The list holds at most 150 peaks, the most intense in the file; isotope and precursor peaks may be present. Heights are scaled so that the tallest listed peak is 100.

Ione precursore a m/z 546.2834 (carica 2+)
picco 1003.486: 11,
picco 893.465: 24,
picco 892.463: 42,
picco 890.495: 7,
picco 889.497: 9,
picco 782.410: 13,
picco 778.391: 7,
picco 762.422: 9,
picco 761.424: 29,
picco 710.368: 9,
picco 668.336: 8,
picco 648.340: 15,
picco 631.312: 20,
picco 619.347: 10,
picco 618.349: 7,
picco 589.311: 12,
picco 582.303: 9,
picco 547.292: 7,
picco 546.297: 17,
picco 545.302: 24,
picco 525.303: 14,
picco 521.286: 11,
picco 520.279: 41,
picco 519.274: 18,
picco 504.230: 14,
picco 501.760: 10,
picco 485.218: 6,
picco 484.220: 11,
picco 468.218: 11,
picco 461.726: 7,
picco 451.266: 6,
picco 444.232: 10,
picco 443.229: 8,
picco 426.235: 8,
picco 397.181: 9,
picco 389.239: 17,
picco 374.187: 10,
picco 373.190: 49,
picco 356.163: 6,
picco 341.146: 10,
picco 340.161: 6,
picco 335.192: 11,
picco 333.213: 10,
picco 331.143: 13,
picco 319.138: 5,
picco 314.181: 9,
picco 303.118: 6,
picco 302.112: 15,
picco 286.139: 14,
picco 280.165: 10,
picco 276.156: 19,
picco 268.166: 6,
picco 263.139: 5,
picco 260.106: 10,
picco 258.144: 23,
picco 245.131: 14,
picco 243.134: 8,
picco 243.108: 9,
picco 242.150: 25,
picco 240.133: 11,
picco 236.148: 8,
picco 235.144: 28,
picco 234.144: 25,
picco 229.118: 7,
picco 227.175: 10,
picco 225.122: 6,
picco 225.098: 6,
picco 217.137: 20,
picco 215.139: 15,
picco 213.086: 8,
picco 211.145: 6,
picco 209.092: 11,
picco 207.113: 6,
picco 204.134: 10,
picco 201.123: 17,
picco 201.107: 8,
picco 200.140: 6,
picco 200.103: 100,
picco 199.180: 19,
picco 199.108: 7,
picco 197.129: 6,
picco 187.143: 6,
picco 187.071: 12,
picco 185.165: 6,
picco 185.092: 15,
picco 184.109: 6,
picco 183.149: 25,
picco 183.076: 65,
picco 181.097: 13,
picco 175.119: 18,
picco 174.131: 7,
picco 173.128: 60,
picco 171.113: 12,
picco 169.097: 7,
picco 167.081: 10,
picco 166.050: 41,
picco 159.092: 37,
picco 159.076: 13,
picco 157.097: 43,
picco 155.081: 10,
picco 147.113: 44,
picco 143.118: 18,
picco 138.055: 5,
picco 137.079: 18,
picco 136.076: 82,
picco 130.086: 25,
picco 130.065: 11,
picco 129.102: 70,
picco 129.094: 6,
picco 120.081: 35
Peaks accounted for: y1 +K at 147.113, y2 +E at 276.156, y3 +L at 389.239, y4 +M at 520.279, y5 +Q at 648.340, y6 +L at 761.424, y7 +M at 892.463, b2 +AQ at 200.103, b3 +M at 331.143, b4 +L at 444.232, y1-H2O at 129.102, y1-NH3 at 130.086, y2-H2O at 258.144, y5-NH3 at 631.312, y8-NH3 at 1003.486, y8-H2O++ at 501.760, b2-NH3 at 183.076, QML internal at 373.190, MLQM internal at 504.230, b2 M+1 at 201.107, y4 M+1 at 521.286, y6 M+1 at 762.422, y7 M+1 at 893.465
Interpretation: AQMLQMLEK
Conf.: 99%
Formula: C46H82N12O14S2; Monoisotopic mass: 1090.5515 Da; Error: +0.7 ppm; From protein: Glycine N-acyltransferase (Glyat, Q91XE0); Position in protein: 8-16; Neutral mass: 1090.552 Da; Peptide ends: one end was not made by the enzyme

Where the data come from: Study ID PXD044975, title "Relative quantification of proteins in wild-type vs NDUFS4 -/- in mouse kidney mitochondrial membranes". Sample species: Mus musculus. Experimental condition: material: kidney mitochondrial membranes; genotype: wild type; health: healthy; time: age 4-5 weeks. Proteins were proteolysed with trypsin. How were the spectra acquired? On Q Exactive HF, using HCD.